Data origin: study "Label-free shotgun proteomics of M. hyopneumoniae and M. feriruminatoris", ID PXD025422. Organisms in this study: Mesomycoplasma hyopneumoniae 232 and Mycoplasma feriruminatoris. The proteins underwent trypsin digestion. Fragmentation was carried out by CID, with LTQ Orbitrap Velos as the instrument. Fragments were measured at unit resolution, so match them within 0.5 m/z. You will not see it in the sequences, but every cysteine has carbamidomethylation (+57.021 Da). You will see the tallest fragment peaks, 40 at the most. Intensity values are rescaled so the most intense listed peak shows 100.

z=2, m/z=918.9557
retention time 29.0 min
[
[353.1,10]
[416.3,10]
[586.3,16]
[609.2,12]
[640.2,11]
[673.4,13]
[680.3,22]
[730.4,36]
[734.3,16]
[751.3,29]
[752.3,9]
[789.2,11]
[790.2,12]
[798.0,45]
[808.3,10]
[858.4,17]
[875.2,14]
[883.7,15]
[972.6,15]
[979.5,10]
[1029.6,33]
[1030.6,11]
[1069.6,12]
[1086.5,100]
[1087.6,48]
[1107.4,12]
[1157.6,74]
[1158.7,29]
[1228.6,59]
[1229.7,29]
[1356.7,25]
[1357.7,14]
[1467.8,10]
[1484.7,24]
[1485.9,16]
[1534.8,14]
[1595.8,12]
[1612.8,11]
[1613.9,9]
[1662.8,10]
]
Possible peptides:
#1 SHQQQAAGGNQGSGLIQR (99%)
Mods: none; Elemental formula: C73H121N29O27; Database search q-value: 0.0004; Species: Mesomycoplasma hyopneumoniae; Termini: one end was not made by the enzyme; Residues the ladder does not order: S1-H2, G14-L15
Peak labels: y3 (416.3), y5 (586.3), y6 (673.4), y7 (730.4), y8 (858.4), y9 (972.6), y10 (1029.6), y11 (1086.5), y12 (1157.6), y13 (1228.6), y14 (1356.7), y15 (1484.7), y16 (1612.8), b3 (353.1), b5 (609.2), b6 (680.3), b7 (751.3), b8 (808.3), b10 (979.5), b11 (1107.4), b16 (1534.8), b17 (1662.8), y11-NH3 (1069.6), y15-NH3 (1467.8), y16-NH3 (1595.8), y16-H2O(2+) (798.0), b7-NH3 (734.3), b7 M+1 (752.3), y10 M+1 (1030.6), y11 M+1 (1087.6), y12 M+1 (1158.7), y13 M+1 (1229.7), y14 M+1 (1357.7), y15 M+1 (1485.9), y16 M+1 (1613.9)